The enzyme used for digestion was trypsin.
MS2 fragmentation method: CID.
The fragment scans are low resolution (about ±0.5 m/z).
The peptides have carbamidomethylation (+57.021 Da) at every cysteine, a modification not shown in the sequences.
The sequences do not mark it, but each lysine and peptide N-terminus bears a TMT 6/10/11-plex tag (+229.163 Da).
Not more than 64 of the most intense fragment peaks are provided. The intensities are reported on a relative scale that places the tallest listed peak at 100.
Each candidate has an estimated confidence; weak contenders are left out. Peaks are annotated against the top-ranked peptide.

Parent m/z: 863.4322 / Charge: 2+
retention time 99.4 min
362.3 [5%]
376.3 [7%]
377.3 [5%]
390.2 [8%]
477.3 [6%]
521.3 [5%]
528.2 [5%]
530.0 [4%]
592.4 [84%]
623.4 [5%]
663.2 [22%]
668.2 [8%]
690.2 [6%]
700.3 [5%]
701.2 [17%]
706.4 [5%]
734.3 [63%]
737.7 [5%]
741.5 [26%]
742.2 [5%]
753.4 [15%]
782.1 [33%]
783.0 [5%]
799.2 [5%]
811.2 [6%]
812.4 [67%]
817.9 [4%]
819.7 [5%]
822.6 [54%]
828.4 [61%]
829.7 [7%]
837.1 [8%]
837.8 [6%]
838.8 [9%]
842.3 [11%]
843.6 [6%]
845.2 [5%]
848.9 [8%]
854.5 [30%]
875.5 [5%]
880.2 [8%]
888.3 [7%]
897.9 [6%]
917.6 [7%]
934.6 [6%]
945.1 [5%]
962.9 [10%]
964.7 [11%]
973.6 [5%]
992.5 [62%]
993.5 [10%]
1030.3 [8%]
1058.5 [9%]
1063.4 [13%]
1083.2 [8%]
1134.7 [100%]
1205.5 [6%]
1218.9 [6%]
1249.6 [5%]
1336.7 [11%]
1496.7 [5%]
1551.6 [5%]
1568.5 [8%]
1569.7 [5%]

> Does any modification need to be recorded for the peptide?
No, none to report.

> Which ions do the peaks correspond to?
ion	m/z
y5	521.3
y6	668.2
y10	992.5
y11	1063.4
y12	1134.7
y13	1249.6
y14	1336.7
b1	390.2
b2	477.3
b3	592.4
b4	663.2
b5	734.3
b7	888.3
b9	1058.5
b10	1205.5
b14	1551.6
a1	362.3
a5	706.4
precursor-H2O++	854.5
y10 13C	993.5

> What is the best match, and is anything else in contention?
CSDAAPGGIFGFAAR
Probability correct: 0.99

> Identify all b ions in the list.
b1, b2, b3, b4, b5, b7, b9, b10 and b14.